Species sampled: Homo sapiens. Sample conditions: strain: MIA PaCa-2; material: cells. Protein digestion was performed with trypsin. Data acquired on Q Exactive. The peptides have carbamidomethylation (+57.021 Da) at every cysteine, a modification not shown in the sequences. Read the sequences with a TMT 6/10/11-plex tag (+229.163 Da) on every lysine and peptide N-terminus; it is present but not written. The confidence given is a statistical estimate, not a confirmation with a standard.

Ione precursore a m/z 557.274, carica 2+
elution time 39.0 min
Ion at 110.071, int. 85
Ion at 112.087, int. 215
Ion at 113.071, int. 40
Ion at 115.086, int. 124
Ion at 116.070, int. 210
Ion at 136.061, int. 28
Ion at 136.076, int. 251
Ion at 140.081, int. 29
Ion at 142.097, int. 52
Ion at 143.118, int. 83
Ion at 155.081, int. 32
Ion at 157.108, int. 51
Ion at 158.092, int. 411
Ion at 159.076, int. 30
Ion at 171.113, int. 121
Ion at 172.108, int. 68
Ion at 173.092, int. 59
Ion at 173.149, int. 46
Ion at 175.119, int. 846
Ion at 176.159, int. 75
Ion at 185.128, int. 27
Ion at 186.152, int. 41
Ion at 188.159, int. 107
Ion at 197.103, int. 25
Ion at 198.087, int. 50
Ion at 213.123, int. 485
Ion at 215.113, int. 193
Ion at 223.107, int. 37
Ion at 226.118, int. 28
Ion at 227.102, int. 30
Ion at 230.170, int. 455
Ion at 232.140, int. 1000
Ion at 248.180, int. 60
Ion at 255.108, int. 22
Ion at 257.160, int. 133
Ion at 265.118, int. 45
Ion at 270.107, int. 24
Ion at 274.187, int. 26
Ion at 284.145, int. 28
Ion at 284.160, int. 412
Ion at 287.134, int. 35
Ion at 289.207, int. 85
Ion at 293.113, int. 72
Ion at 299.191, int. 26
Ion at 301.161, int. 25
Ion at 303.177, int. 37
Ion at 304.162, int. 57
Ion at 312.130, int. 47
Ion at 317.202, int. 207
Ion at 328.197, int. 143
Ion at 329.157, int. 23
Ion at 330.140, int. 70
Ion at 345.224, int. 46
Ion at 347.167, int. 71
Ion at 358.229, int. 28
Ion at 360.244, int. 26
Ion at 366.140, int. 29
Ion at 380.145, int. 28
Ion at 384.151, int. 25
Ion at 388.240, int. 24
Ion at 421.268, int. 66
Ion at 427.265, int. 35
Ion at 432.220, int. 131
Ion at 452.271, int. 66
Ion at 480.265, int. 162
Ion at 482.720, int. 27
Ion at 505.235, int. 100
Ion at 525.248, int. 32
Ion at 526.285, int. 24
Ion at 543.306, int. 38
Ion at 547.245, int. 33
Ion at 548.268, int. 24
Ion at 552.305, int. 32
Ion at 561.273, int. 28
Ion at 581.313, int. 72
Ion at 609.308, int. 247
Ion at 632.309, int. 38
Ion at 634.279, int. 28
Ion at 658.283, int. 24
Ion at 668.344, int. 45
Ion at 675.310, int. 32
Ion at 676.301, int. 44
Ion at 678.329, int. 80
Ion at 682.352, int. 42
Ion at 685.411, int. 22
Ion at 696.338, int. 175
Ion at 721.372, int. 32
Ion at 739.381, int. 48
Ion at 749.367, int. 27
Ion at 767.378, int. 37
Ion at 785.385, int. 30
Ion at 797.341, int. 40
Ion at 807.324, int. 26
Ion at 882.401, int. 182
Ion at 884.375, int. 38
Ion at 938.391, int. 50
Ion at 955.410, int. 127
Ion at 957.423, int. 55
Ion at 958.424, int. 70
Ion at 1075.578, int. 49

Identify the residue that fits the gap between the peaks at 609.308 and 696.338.
Peak-to-peak difference 87.030; matches serine (S), residue mass 87.032.

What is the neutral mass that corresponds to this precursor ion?
It comes to 1112.533 Da, via (m/z − 1.00728) × 2.

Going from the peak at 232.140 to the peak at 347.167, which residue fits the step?
The gap amounts to 115.027; the matching residue is asparagine (N) with deamidation at residue mass 115.027.

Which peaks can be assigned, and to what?
y1 +R (175.119), y2 +G (232.140), y3 +N(deam) (347.167), y5 +SA (505.235), y6 +E (634.279), y7 +Y (797.341), b1 +S (317.202), b2 +Y (480.265), b3 +E (609.308), b4 +S (696.338), b5 +A (767.378), b6 +N(deam) (882.401), y1-H2O (157.108), y1-NH3 (158.092), y2-NH3 (215.113), y3-H2O (329.157), y3-NH3 (330.140), b4-H2O (678.329), b5-H2O (749.367), a1 (289.207), a2 (452.271), a3 (581.313), a4 (668.344), a5 (739.381), precursor-H2O 2+ (548.268), int(SA) (159.076), int(YE-CO) (265.118), int(YE) (293.113), int(YES) (380.145), R-NH3 immonium (112.087), Y immonium (136.076), cleaved tag (230.170)

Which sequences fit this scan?
1. SYESAN(deam)GR: firm, 99%

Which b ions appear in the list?
b1, b2, b3, b4, b5 and b6.

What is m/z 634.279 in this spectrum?
The peak at m/z 634.279 is y6: the last 6 residues (ESANGR), charge 1+.

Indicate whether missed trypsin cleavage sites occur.
It has none.

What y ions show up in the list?
y1, y2, y3, y5, y6 and y7.